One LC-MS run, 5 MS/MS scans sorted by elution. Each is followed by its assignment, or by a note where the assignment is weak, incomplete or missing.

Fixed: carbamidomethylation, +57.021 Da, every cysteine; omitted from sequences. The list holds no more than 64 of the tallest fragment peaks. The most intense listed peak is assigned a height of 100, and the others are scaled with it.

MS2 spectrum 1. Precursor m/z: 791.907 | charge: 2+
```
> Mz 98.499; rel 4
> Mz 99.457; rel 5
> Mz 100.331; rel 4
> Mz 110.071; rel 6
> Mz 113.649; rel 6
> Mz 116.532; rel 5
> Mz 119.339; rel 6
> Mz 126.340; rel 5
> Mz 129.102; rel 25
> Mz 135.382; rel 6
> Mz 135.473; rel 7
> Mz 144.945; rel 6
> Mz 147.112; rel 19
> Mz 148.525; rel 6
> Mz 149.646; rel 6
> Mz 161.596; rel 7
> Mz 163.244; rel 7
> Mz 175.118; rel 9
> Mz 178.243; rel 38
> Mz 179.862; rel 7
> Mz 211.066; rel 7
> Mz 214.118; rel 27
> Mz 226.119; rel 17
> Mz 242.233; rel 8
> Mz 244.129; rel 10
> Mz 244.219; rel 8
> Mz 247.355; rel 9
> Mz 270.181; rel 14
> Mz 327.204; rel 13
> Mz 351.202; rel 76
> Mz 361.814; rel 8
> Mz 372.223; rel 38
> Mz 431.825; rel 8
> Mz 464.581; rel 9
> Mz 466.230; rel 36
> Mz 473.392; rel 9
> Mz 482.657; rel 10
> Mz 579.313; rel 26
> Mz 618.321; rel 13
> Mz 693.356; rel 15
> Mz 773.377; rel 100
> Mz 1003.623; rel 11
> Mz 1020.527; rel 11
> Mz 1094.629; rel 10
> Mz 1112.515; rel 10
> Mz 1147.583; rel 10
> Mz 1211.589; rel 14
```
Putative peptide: GVILQAHMDM[+15.9949]VPQK 0.75; GVILQAHM[+15.9949]DMVPQK 0.10
The fragments leave the site open.
Peak labels (first sequence):
```
> Mz 98.499; rel 4; id unassigned
> Mz 99.457; rel 5; id unassigned
> Mz 100.331; rel 4; id unassigned
> Mz 110.071; rel 6; id H immonium
> Mz 113.649; rel 6; id unassigned
> Mz 116.532; rel 5; id unassigned
> Mz 119.339; rel 6; id unassigned
> Mz 126.340; rel 5; id unassigned
> Mz 129.102; rel 25; id a2
> Mz 135.382; rel 6; id unassigned
> Mz 135.473; rel 7; id unassigned
> Mz 144.945; rel 6; id unassigned
> Mz 147.112; rel 19; id y1
> Mz 148.525; rel 6; id unassigned
> Mz 149.646; rel 6; id unassigned
> Mz 161.596; rel 7; id unassigned
> Mz 163.244; rel 7; id unassigned
> Mz 175.118; rel 9; id unassigned
> Mz 178.243; rel 38; id unassigned
> Mz 179.862; rel 7; id unassigned
> Mz 211.066; rel 7; id unassigned
> Mz 214.118; rel 27; id unassigned
> Mz 226.119; rel 17; id unassigned
> Mz 242.233; rel 8; id unassigned
> Mz 244.129; rel 10; id unassigned
> Mz 244.219; rel 8; id unassigned
> Mz 247.355; rel 9; id unassigned
> Mz 270.181; rel 14; id b3
> Mz 327.204; rel 13; id unassigned
> Mz 351.202; rel 76; id unassigned
> Mz 361.814; rel 8; id unassigned
> Mz 372.223; rel 38; id y3
> Mz 431.825; rel 8; id unassigned
> Mz 464.581; rel 9; id unassigned
> Mz 466.230; rel 36; id unassigned
> Mz 473.392; rel 9; id unassigned
> Mz 482.657; rel 10; id unassigned
> Mz 579.313; rel 26; id unassigned
> Mz 618.321; rel 13; id y5
> Mz 693.356; rel 15; id unassigned
> Mz 773.377; rel 100; id unassigned
> Mz 1003.623; rel 11; id unassigned
> Mz 1020.527; rel 11; id unassigned
> Mz 1094.629; rel 10; id unassigned
> Mz 1112.515; rel 10; id b10
> Mz 1147.583; rel 10; id b11-CH4SO
> Mz 1211.589; rel 14; id b11
```

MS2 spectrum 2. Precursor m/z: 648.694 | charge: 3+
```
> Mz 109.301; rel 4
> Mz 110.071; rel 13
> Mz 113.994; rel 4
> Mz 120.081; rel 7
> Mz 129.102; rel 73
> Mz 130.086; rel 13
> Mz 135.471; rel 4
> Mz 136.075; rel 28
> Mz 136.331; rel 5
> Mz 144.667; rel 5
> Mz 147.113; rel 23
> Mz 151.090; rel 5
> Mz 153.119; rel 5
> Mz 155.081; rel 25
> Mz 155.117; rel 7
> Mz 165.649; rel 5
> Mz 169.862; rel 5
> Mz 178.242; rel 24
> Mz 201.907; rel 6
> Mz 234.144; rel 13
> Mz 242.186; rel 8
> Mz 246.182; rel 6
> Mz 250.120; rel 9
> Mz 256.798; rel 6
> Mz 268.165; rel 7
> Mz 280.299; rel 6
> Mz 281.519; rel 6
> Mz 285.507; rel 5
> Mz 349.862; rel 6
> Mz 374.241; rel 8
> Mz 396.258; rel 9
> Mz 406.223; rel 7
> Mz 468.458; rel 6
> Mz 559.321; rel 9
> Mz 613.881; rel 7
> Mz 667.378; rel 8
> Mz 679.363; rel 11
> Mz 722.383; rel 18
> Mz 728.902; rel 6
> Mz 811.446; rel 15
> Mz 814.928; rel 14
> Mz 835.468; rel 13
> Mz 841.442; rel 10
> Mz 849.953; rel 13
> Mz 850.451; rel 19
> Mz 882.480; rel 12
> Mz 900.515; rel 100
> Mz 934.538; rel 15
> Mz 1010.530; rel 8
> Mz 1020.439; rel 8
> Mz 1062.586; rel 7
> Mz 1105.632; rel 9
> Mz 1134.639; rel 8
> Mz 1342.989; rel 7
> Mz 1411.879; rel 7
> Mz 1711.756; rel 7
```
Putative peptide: RSTITYLVQAHSVNGAVK 0.99
Chemical formula: C85H142N26O26; Backbone bonds with an ion: 11 of 17
Peak labels:
```
> Mz 109.301; rel 4; id unassigned
> Mz 110.071; rel 13; id H immonium
> Mz 113.994; rel 4; id unassigned
> Mz 120.081; rel 7; id unassigned
> Mz 129.102; rel 73; id y1-H2O
> Mz 130.086; rel 13; id y1-NH3
> Mz 135.471; rel 4; id unassigned
> Mz 136.075; rel 28; id Y immonium
> Mz 136.331; rel 5; id unassigned
> Mz 144.667; rel 5; id unassigned
> Mz 147.113; rel 23; id y1
> Mz 151.090; rel 5; id unassigned
> Mz 153.119; rel 5; id unassigned
> Mz 155.081; rel 25; id unassigned
> Mz 155.117; rel 7; id unassigned
> Mz 165.649; rel 5; id unassigned
> Mz 169.862; rel 5; id unassigned
> Mz 178.242; rel 24; id unassigned
> Mz 201.907; rel 6; id unassigned
> Mz 234.144; rel 13; id unassigned
> Mz 242.186; rel 8; id unassigned
> Mz 246.182; rel 6; id y2
> Mz 250.120; rel 9; id unassigned
> Mz 256.798; rel 6; id unassigned
> Mz 268.165; rel 7; id unassigned
> Mz 280.299; rel 6; id unassigned
> Mz 281.519; rel 6; id unassigned
> Mz 285.507; rel 5; id unassigned
> Mz 349.862; rel 6; id unassigned
> Mz 374.241; rel 8; id y4
> Mz 396.258; rel 9; id unassigned
> Mz 406.223; rel 7; id y8^2
> Mz 468.458; rel 6; id unassigned
> Mz 559.321; rel 9; id b5
> Mz 613.881; rel 7; id unassigned
> Mz 667.378; rel 8; id unassigned
> Mz 679.363; rel 11; id b12^2
> Mz 722.383; rel 18; id b6
> Mz 728.902; rel 6; id b13^2
> Mz 811.446; rel 15; id y8
> Mz 814.928; rel 14; id unassigned
> Mz 835.468; rel 13; id b7
> Mz 841.442; rel 10; id b16-NH3^2
> Mz 849.953; rel 13; id b16^2
> Mz 850.451; rel 19; id b16^2+i
> Mz 882.480; rel 12; id y9
> Mz 900.515; rel 100; id unassigned
> Mz 934.538; rel 15; id b8
> Mz 1010.530; rel 8; id y10
> Mz 1020.439; rel 8; id unassigned
> Mz 1062.586; rel 7; id b9
> Mz 1105.632; rel 9; id unassigned
> Mz 1134.639; rel 8; id unassigned
> Mz 1342.989; rel 7; id unassigned
> Mz 1411.879; rel 7; id unassigned
> Mz 1711.756; rel 7; id unassigned
```

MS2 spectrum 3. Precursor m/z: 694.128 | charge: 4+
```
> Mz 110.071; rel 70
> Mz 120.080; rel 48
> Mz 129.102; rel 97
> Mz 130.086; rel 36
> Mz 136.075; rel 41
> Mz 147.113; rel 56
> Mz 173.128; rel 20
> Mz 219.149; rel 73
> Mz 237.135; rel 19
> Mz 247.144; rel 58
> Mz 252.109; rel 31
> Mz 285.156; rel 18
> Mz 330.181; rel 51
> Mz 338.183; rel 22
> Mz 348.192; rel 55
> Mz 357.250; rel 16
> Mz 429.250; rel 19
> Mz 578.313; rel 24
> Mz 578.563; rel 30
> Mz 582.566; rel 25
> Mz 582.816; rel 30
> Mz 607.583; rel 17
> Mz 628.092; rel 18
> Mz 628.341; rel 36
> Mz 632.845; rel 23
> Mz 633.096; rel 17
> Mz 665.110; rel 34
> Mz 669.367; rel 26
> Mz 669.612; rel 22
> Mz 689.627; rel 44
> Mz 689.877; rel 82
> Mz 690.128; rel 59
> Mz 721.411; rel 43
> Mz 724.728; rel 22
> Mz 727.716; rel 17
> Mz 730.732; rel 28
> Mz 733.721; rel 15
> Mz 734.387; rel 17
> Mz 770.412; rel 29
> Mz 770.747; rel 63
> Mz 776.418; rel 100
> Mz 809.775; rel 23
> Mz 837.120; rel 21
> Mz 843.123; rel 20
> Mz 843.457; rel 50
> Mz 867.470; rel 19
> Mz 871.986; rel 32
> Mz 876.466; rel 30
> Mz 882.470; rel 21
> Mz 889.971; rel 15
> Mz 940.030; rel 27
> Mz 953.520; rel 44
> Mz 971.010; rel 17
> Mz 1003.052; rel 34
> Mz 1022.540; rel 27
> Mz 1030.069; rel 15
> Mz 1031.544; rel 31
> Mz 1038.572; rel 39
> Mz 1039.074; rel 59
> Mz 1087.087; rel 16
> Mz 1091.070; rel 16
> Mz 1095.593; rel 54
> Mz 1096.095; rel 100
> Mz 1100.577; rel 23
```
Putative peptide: VFTVHNAVYPLREEVANLPRPSHK 0.90
Chemical formula: C126H197N37O34; Backbone bonds with an ion: 10 of 23
Peak labels:
```
> Mz 110.071; rel 70; id H immonium
> Mz 120.080; rel 48; id F immonium
> Mz 129.102; rel 97; id y1-H2O
> Mz 130.086; rel 36; id y1-NH3
> Mz 136.075; rel 41; id Y immonium
> Mz 147.113; rel 56; id y1
> Mz 173.128; rel 20; id unassigned
> Mz 219.149; rel 73; id a2
> Mz 237.135; rel 19; id VH internal
> Mz 247.144; rel 58; id b2
> Mz 252.109; rel 31; id HN internal
> Mz 285.156; rel 18; id NAV internal
> Mz 330.181; rel 51; id b3-H2O
> Mz 338.183; rel 22; id TVH internal
> Mz 348.192; rel 55; id b3
> Mz 357.250; rel 16; id unassigned
> Mz 429.250; rel 19; id b4-H2O
> Mz 578.313; rel 24; id unassigned
> Mz 578.563; rel 30; id unassigned
> Mz 582.566; rel 25; id unassigned
> Mz 582.816; rel 30; id unassigned
> Mz 607.583; rel 17; id unassigned
> Mz 628.092; rel 18; id unassigned
> Mz 628.341; rel 36; id unassigned
> Mz 632.845; rel 23; id unassigned
> Mz 633.096; rel 17; id unassigned
> Mz 665.110; rel 34; id unassigned
> Mz 669.367; rel 26; id unassigned
> Mz 669.612; rel 22; id unassigned
> Mz 689.627; rel 44; id precursor-H2O^4
> Mz 689.877; rel 82; id precursor-NH3^4
> Mz 690.128; rel 59; id precursor-NH3^4+i
> Mz 721.411; rel 43; id y6
> Mz 724.728; rel 22; id unassigned
> Mz 727.716; rel 17; id unassigned
> Mz 730.732; rel 28; id y19^3
> Mz 733.721; rel 15; id unassigned
> Mz 734.387; rel 17; id unassigned
> Mz 770.412; rel 29; id unassigned
> Mz 770.747; rel 63; id unassigned
> Mz 776.418; rel 100; id y20^3
> Mz 809.775; rel 23; id unassigned
> Mz 837.120; rel 21; id unassigned
> Mz 843.123; rel 20; id y22^3
> Mz 843.457; rel 50; id y22^3+i
> Mz 867.470; rel 19; id unassigned
> Mz 871.986; rel 32; id y15^2
> Mz 876.466; rel 30; id b23^3
> Mz 882.470; rel 21; id unassigned
> Mz 889.971; rel 15; id unassigned
> Mz 940.030; rel 27; id unassigned
> Mz 953.520; rel 44; id y16^2
> Mz 971.010; rel 17; id unassigned
> Mz 1003.052; rel 34; id y17^2
> Mz 1022.540; rel 27; id unassigned
> Mz 1030.069; rel 15; id unassigned
> Mz 1031.544; rel 31; id unassigned
> Mz 1038.572; rel 39; id y18^2
> Mz 1039.074; rel 59; id y18^2+i
> Mz 1087.087; rel 16; id y19-NH3^2
> Mz 1091.070; rel 16; id unassigned
> Mz 1095.593; rel 54; id y19^2
> Mz 1096.095; rel 100; id y19^2+i
> Mz 1100.577; rel 23; id unassigned
```

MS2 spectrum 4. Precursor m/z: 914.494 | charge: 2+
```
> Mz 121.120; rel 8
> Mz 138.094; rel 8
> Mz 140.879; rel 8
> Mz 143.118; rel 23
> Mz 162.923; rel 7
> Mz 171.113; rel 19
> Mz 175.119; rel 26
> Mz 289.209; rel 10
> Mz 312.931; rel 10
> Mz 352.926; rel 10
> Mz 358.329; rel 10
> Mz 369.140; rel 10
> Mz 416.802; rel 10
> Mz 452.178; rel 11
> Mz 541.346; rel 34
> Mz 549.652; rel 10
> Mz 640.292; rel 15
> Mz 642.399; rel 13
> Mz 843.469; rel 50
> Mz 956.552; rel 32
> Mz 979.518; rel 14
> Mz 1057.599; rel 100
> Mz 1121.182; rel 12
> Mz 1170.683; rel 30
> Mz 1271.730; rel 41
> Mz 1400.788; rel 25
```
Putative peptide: AVEEGATITLSNTPVAVR 0.99
Chemical formula: C78H134N22O28; Backbone bonds with an ion: 9 of 17
Peak labels:
```
> Mz 121.120; rel 8; id unassigned
> Mz 138.094; rel 8; id unassigned
> Mz 140.879; rel 8; id unassigned
> Mz 143.118; rel 23; id a2
> Mz 162.923; rel 7; id unassigned
> Mz 171.113; rel 19; id b2
> Mz 175.119; rel 26; id y1
> Mz 289.209; rel 10; id unassigned
> Mz 312.931; rel 10; id unassigned
> Mz 352.926; rel 10; id unassigned
> Mz 358.329; rel 10; id unassigned
> Mz 369.140; rel 10; id unassigned
> Mz 416.802; rel 10; id unassigned
> Mz 452.178; rel 11; id unassigned
> Mz 541.346; rel 34; id y5
> Mz 549.652; rel 10; id unassigned
> Mz 640.292; rel 15; id b7-H2O
> Mz 642.399; rel 13; id y6
> Mz 843.469; rel 50; id y8
> Mz 956.552; rel 32; id y9
> Mz 979.518; rel 14; id unassigned
> Mz 1057.599; rel 100; id y10
> Mz 1121.182; rel 12; id unassigned
> Mz 1170.683; rel 30; id y11
> Mz 1271.730; rel 41; id y12
> Mz 1400.788; rel 25; id unassigned
```

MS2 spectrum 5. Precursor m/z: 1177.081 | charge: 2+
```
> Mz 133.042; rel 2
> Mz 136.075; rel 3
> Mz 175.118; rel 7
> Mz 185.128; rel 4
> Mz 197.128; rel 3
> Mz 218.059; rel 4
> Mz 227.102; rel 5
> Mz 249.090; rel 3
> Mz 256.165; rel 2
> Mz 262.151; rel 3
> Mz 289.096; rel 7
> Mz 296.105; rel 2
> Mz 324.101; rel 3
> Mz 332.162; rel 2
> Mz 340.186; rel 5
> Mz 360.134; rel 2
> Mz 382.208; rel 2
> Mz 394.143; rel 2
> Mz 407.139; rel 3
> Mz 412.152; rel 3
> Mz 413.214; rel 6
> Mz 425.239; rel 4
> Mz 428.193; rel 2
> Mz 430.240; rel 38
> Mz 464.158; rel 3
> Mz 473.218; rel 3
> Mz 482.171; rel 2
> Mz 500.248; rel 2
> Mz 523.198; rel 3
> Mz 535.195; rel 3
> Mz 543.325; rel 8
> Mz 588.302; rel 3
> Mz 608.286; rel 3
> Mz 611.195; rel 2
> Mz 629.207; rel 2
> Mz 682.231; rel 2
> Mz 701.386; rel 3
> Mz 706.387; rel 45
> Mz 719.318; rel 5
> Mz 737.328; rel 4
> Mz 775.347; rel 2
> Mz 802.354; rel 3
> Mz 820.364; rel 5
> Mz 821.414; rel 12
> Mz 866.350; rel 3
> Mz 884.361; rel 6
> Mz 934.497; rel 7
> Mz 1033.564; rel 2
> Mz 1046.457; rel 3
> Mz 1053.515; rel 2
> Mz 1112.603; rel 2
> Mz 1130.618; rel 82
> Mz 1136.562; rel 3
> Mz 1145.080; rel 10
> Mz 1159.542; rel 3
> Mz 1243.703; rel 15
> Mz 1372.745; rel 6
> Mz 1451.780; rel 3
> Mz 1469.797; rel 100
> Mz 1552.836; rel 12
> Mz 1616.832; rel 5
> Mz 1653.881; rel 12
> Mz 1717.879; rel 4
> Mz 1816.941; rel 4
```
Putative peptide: LAAGCYTM[+15.9949]PEIPVIDYLPASR 0.99
Chemical formula: C105H165N25O32S2; Backbone bonds with an ion: 17 of 20
Peak labels:
```
> Mz 133.042; rel 2; id C(cam) immonium
> Mz 136.075; rel 3; id Y immonium
> Mz 175.118; rel 7; id y1
> Mz 185.128; rel 4; id b2
> Mz 197.128; rel 3; id PV internal
> Mz 218.059; rel 4; id GC internal
> Mz 227.102; rel 5; id PE internal
> Mz 249.090; rel 3; id TM[+15.9949] internal
> Mz 256.165; rel 2; id b3
> Mz 262.151; rel 3; id y2
> Mz 289.096; rel 7; id AGC internal
> Mz 296.105; rel 2; id CY-CO internal
> Mz 324.101; rel 3; id CY internal
> Mz 332.162; rel 2; id unassigned
> Mz 340.186; rel 5; id PEI internal
> Mz 360.134; rel 2; id AAGC internal
> Mz 382.208; rel 2; id unassigned
> Mz 394.143; rel 2; id YTM[+15.9949]-H2O internal
> Mz 407.139; rel 3; id unassigned
> Mz 412.152; rel 3; id YTM[+15.9949] internal
> Mz 413.214; rel 6; id y4-NH3
> Mz 425.239; rel 4; id PVID internal
> Mz 428.193; rel 2; id unassigned
> Mz 430.240; rel 38; id y4
> Mz 464.158; rel 3; id unassigned
> Mz 473.218; rel 3; id b5
> Mz 482.171; rel 2; id GCYT internal
> Mz 500.248; rel 2; id unassigned
> Mz 523.198; rel 3; id unassigned
> Mz 535.195; rel 3; id unassigned
> Mz 543.325; rel 8; id y5
> Mz 588.302; rel 3; id PVIDY internal
> Mz 608.286; rel 3; id unassigned
> Mz 611.195; rel 2; id unassigned
> Mz 629.207; rel 2; id unassigned
> Mz 682.231; rel 2; id unassigned
> Mz 701.386; rel 3; id PVIDYL internal
> Mz 706.387; rel 45; id y6
> Mz 719.318; rel 5; id b7-H2O
> Mz 737.328; rel 4; id b7
> Mz 775.347; rel 2; id unassigned
> Mz 802.354; rel 3; id unassigned
> Mz 820.364; rel 5; id b8-CH4SO
> Mz 821.414; rel 12; id y7
> Mz 866.350; rel 3; id b8-H2O
> Mz 884.361; rel 6; id b8
> Mz 934.497; rel 7; id y8
> Mz 1033.564; rel 2; id y9
> Mz 1046.457; rel 3; id b10-CH4SO
> Mz 1053.515; rel 2; id unassigned
> Mz 1112.603; rel 2; id y10-H2O
> Mz 1130.618; rel 82; id y10
> Mz 1136.562; rel 3; id unassigned
> Mz 1145.080; rel 10; id precursor-CH4SO^2
> Mz 1159.542; rel 3; id b11-CH4SO
> Mz 1243.703; rel 15; id y11
> Mz 1372.745; rel 6; id y12
> Mz 1451.780; rel 3; id y13-H2O
> Mz 1469.797; rel 100; id y13
> Mz 1552.836; rel 12; id y14-CH4SO
> Mz 1616.832; rel 5; id y14
> Mz 1653.881; rel 12; id y15-CH4SO
> Mz 1717.879; rel 4; id y15
> Mz 1816.941; rel 4; id y16-CH4SO
```

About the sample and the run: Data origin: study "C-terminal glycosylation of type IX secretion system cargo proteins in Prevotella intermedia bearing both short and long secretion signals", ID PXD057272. Biological source: Prevotella intermedia ATCC 25611 = DSM 20706. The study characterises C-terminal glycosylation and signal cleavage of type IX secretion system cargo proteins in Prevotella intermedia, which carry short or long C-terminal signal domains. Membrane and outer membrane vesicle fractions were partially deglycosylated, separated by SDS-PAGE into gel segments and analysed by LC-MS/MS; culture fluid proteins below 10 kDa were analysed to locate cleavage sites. The proteins had been digested by trypsin. Mass spectrometer: Orbitrap Fusion Lumos.